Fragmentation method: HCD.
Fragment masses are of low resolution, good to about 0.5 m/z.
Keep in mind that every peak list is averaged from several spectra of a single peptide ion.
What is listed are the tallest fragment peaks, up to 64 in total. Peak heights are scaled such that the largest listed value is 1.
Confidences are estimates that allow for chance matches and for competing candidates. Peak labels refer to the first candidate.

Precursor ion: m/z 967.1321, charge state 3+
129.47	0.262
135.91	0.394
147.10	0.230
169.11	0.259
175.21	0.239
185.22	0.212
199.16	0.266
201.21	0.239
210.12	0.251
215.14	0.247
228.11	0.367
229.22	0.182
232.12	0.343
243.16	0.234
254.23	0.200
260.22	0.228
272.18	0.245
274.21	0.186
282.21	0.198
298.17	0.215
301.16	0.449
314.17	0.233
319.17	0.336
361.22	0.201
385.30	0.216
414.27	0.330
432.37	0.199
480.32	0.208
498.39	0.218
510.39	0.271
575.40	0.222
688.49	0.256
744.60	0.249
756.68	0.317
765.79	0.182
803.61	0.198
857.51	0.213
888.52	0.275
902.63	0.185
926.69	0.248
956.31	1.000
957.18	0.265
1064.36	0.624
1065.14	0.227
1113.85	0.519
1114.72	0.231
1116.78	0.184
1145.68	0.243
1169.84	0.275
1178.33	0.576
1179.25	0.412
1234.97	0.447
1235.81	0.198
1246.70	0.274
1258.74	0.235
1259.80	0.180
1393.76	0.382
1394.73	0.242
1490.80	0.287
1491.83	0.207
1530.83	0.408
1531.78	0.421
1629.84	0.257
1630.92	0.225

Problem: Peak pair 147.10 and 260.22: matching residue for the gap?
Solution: Here the gap is 113.12, a match for leucine or isoleucine (L/I) with its residue mass of 113.08.

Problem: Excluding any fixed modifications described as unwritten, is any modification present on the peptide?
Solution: Reportable modification: yes; carbamidomethylation on C2.

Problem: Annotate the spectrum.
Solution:
y1 +K: 147.10
y2 +L: 260.22
y4 +SY: 510.39
y7 +SYQ: 888.52
y10 +END: 1246.70
y11 +F: 1393.76
y12 +H: 1530.83
y12²⁺: 765.79
y13 +V: 1629.84
y16²⁺ +PAI: 956.31
y18²⁺ +SE: 1064.36
y19²⁺ +V: 1113.85
y20²⁺ +E: 1178.33
y21²⁺ +L: 1234.97
b2 +AC[Carbamidomethyl]: 232.12
b3 +S: 319.17
b4 +L: 432.37
b3-H2O: 301.16
b4-H2O: 414.27
y11+i: 1394.73
y12+i: 1531.78
y13+i: 1630.92

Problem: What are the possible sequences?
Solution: AC[Carbamidomethyl]SLLEVSEPAIVHFENDSYQSYLK
Estimated confidence: 99%